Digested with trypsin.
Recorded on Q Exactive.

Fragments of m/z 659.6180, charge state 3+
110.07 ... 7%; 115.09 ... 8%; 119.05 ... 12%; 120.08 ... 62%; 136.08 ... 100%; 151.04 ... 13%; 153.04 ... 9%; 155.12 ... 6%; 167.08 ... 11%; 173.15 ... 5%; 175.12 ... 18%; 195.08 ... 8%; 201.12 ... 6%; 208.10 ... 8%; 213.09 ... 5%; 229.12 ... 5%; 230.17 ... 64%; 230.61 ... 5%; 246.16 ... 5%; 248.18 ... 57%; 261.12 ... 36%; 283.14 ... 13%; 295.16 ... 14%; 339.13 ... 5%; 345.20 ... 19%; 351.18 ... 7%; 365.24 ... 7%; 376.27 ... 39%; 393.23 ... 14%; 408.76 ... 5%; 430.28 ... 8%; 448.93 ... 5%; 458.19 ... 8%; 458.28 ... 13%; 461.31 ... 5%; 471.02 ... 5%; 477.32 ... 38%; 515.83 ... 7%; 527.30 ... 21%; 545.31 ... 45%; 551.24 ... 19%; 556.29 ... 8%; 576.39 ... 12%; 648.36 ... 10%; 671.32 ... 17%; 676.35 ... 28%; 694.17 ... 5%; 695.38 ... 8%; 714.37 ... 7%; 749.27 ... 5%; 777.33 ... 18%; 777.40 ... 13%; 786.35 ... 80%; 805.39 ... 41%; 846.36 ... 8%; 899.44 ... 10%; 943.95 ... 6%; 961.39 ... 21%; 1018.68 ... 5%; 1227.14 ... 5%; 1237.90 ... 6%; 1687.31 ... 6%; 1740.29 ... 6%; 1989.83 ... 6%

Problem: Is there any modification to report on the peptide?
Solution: Yes: a TMT 6/10/11-plex tag on the N-terminus and phosphorylation on S8.

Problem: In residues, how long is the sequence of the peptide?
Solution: Residue count: 14.

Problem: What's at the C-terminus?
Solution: Arginine, R.

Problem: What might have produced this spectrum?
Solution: [+229.1629]-DISMEIDS[+79.9663]PENMMR
Confidence: very strong, 99%
Other possibilities: n/a

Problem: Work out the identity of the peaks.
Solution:
* 175.12 = y1
* 230.17 = tag ion
* 345.20 = b1
* 430.28 = a2
* 458.28 = b2
* 527.30 = b3-H2O
* 545.31 = b3
* 551.24 = y4
* 648.36 = a4
* 676.35 = b4
* 777.33 = y6
* 777.40 = a5
* 805.39 = b5
* 846.36 = y7-H3PO4
* 961.39 = y8-H3PO4

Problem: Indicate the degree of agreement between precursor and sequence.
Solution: That is an error of +1.4 ppm, since the calculated m/z is 659.6171.

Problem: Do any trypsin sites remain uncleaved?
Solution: Count: 0.

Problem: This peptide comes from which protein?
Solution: Coiled-coil domain-containing protein 6 (CCDC6, Q16204), residues 247 to 260.